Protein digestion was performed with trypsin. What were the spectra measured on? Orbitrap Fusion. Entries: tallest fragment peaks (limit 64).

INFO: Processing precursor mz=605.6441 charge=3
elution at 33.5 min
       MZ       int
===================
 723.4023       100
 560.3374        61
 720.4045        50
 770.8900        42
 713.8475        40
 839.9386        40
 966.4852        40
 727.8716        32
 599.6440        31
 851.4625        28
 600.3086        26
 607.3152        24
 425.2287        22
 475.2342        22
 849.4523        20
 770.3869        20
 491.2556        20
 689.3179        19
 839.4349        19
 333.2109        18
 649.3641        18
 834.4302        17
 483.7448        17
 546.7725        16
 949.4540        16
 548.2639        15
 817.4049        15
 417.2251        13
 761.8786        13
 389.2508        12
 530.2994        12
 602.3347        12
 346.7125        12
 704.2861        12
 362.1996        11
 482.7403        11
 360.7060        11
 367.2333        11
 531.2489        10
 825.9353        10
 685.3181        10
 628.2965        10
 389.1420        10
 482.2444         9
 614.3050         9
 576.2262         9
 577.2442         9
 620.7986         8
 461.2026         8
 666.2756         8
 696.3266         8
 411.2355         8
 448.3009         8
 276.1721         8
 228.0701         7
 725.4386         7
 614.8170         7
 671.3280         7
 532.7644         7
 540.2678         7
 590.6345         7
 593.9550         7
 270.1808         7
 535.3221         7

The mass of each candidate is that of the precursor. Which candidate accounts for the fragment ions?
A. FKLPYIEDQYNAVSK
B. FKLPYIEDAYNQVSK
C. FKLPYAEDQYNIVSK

C.

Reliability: 90%
Interpreted peaks:
b2	276.1721
y3	333.2109
b6^2	360.7060
y6^2	362.1996
b3	389.2508
y7-18^2	417.2251
b7^2	425.2287
int PYAE	461.2026
y8-17^2	475.2342
b8^2	482.7403
y8^2	483.7448
b9^2	546.7725
y9^2	548.2639
y5	560.3374
int PYAED	576.2262
p-18^3	599.6440
b10^2	628.2965
b5	649.3641
b11^2	685.3181
int PYAEDQ	704.2861
y12^2	713.8475
b6	720.4045
y6	723.4023
y13-17^2	761.8786
y13^2	770.3869
y14-17^2	825.9353
y14^2	834.4302
b7	849.4523
y7	851.4625
y8-17	949.4540
y8	966.4852